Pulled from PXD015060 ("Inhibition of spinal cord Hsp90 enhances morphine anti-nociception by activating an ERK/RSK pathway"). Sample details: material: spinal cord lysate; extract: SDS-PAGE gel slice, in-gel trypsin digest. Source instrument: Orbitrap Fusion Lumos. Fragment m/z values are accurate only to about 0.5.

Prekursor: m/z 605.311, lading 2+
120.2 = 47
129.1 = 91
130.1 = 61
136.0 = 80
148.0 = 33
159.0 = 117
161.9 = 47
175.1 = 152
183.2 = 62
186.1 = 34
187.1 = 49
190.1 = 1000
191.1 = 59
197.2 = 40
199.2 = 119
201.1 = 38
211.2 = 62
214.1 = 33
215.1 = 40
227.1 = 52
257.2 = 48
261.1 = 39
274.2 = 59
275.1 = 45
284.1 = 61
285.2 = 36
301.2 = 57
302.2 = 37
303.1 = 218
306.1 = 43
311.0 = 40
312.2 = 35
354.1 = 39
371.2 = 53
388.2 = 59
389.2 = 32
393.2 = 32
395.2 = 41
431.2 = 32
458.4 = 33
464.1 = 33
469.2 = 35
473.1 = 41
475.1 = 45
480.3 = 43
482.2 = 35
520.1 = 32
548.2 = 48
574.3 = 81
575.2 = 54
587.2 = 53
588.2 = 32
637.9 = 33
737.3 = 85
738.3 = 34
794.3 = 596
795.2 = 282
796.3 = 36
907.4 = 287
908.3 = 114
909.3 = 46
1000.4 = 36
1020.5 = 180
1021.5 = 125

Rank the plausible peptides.
- [+42.0106]-M[+15.9949]ILGYWNVR - 99%

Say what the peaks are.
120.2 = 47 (?)
129.1 = 91 (?)
130.1 = 61 (?)
136.0 = 80 (imm Y)
148.0 = 33 (?)
159.0 = 117 (imm W)
161.9 = 47 (a(1))
175.1 = 152 (y(1))
183.2 = 62 (?)
186.1 = 34 (?)
187.1 = 49 (?)
190.1 = 1000 (b(1))
191.1 = 59 (?)
197.2 = 40 (?)
199.2 = 119 (?)
201.1 = 38 (?)
211.2 = 62 (?)
214.1 = 33 (?)
215.1 = 40 (?)
227.1 = 52 (?)
257.2 = 48 (y(2)-NH3)
261.1 = 39 (?)
274.2 = 59 (y(2))
275.1 = 45 (?)
284.1 = 61 (?)
285.2 = 36 (?)
301.2 = 57 (?)
302.2 = 37 (?)
303.1 = 218 (b(2))
306.1 = 43 (?)
311.0 = 40 (?)
312.2 = 35 (?)
354.1 = 39 (?)
371.2 = 53 (y(3)-NH3)
388.2 = 59 (?)
389.2 = 32 (?)
393.2 = 32 (?)
395.2 = 41 (?)
431.2 = 32 (?)
458.4 = 33 (?)
464.1 = 33 (?)
469.2 = 35 (?)
473.1 = 41 (b(4))
475.1 = 45 (?)
480.3 = 43 (?)
482.2 = 35 (?)
520.1 = 32 (?)
548.2 = 48 (?)
574.3 = 81 (y(4))
575.2 = 54 (?)
587.2 = 53 (?)
588.2 = 32 (?)
637.9 = 33 (?)
737.3 = 85 (y(5))
738.3 = 34 (y(5) M+1)
794.3 = 596 (y(6))
795.2 = 282 (y(6) M+1)
796.3 = 36 (?)
907.4 = 287 (y(7))
908.3 = 114 (y(7) M+1)
909.3 = 46 (?)
1000.4 = 36 (?)
1020.5 = 180 (y(8))
1021.5 = 125 (y(8) M+1)

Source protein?
Glutathione S-transferase Mu 1 (Gstm1, P10649), residues 3 to 11.

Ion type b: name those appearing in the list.
b1, b2 and b4.